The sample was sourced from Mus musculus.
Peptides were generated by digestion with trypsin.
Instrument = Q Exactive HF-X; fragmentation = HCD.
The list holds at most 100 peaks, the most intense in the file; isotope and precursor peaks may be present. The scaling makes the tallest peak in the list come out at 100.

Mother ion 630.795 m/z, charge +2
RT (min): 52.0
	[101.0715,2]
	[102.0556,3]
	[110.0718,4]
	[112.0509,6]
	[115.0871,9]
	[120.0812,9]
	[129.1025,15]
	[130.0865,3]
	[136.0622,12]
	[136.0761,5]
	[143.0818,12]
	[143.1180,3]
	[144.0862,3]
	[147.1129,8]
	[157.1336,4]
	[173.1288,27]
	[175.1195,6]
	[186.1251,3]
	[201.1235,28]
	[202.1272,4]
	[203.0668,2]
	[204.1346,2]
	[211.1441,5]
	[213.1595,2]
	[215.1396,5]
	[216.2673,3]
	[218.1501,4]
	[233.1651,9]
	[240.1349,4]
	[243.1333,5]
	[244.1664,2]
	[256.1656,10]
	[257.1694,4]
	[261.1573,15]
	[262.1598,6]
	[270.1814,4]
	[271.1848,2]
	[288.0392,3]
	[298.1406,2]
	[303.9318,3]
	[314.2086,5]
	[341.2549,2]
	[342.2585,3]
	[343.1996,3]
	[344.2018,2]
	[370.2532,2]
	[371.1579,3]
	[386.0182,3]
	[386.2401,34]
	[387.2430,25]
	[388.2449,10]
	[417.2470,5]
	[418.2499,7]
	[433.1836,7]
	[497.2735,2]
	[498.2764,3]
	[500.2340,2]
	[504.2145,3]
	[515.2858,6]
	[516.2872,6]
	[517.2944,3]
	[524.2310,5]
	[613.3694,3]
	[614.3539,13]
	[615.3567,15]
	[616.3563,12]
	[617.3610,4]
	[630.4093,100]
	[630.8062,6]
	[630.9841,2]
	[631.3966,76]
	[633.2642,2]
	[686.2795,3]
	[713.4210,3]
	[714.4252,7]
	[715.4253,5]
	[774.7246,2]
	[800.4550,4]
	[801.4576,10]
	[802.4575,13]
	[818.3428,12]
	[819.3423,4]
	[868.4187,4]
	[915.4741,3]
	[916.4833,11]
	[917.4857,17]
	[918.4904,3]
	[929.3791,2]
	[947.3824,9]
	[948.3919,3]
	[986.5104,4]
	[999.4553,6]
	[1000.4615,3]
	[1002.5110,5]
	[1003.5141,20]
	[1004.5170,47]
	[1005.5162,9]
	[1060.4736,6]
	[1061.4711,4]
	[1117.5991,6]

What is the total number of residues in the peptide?
The peptide is 11 residues long.

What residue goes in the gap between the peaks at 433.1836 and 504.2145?
Between the peaks lies a gap of 71.0309, matching alanine (A), for which the residue mass is 71.0371.

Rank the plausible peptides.
SLLEGQEAHYN [high, 99%]

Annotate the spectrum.
y3	433.1836
y4	504.2145
y5	633.2642
y7	818.3428
y8	947.3824
y9	1060.4736
b2	201.1235
b3	314.2086
y8-H2O	929.3791
a2	173.1288
immonium Q	101.0715
immonium E	102.0556
immonium H	110.0718
immonium Y	136.0761
b2 iso1	202.1272
y7 iso1	819.3423
y8 iso1	948.3919
y9 iso1	1061.4711

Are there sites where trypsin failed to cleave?
No, none.